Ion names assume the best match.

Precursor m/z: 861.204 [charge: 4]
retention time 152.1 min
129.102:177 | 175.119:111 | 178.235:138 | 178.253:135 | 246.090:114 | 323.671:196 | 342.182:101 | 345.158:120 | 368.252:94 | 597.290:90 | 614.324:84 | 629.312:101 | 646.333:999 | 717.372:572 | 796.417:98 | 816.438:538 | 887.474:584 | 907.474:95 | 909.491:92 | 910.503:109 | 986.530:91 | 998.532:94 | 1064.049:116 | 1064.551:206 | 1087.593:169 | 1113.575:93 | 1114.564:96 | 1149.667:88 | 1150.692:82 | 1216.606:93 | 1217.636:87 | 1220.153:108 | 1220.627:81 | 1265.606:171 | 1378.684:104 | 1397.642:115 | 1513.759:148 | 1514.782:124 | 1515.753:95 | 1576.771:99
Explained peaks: 175.119 is y1 +R | 646.333 is y5 | 323.671 is y5^2+ | 717.372 is y6 +A | 816.438 is y7 +V | 887.474 is y8 +A | 1087.593 is y10 +TV | 1149.667 is b11 | 1064.049 is b20^2+ | 1113.575 is b21^2+ +V | 629.312 is y5-NH3 | 907.474 is y17-H2O^2+ | 342.182 is PPF internal | 1064.551 is b20^2+ iso1
ID: LKPPFPADIGLFGC(cam)PTTVTNVETVAVAPTIC(cam)R (confidence 90%)
Calculated monoisotopic mass: 3440.7836 Da | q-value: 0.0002 | From protein: NADH dehydrogenase [ubiquinone] flavoprotein 1, mitochondrial (nuo-1, Q17880) | Protein positions: 236-267 | Order taken from the database: L1-L11, F12-N20, T23-V24, P28-C31

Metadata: Sample species: Caenorhabditis elegans. Recorded for this sample: material: whole body; genotype: wild type; treatment: Pseudomonas lurida MYb11; time: 12 h post L4 (young adult); medium: peptone-free medium plates. Protease: trypsin. Fragment spectra were generated by HCD and measured on Orbitrap Fusion Lumos.